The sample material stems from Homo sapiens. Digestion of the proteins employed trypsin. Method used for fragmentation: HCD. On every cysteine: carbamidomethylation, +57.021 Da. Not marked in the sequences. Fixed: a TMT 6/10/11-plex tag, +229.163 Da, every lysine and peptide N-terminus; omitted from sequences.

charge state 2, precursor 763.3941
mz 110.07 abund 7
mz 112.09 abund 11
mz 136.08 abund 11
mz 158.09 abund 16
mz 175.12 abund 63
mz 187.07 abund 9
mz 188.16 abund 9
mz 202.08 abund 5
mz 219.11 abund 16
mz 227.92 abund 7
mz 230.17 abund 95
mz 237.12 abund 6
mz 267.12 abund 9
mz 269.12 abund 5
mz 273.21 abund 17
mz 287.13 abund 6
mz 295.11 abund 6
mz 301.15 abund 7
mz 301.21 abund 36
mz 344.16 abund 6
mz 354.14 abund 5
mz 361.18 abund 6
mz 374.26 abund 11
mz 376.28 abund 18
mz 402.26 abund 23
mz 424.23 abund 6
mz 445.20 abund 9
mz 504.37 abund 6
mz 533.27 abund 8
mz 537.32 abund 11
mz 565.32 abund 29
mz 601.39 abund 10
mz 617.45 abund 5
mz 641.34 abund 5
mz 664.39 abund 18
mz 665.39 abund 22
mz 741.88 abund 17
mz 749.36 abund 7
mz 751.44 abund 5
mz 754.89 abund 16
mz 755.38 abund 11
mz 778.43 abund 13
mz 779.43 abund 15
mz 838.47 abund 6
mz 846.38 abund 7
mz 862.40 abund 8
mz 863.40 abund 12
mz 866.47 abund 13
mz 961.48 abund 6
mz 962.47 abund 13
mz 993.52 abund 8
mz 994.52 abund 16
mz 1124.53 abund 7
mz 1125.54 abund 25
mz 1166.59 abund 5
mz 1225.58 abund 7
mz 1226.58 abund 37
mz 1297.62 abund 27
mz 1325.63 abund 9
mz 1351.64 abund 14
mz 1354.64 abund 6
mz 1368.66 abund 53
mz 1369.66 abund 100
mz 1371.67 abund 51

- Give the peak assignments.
  175.12,y_1
361.18,y_3
533.27,y_5
862.40,y_8
961.48,y_9
1124.53,y_10
1225.58,y_11
301.21,b_1
402.26,b_2
565.32,b_3
664.39,b_4
778.43,b_5
993.52,b_7
158.09,y_1-NH3
287.13,y_2-NH3
344.16,y_3-NH3
445.20,y_4-NH3
273.21,a_1
374.26,a_2
537.32,a_3
301.15,internal-VNS
112.09,immonium R-NH3
136.08,immonium Y
230.17,intact tag

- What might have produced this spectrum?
  ATYVNSQATGER
Confidence: firm, 99%

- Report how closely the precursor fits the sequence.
  The m/z should be 763.3940 in theory, so the error is +0.1 ppm.

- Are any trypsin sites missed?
  None.

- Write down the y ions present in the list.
  y1, y3, y5, y8, y9, y10 and y11.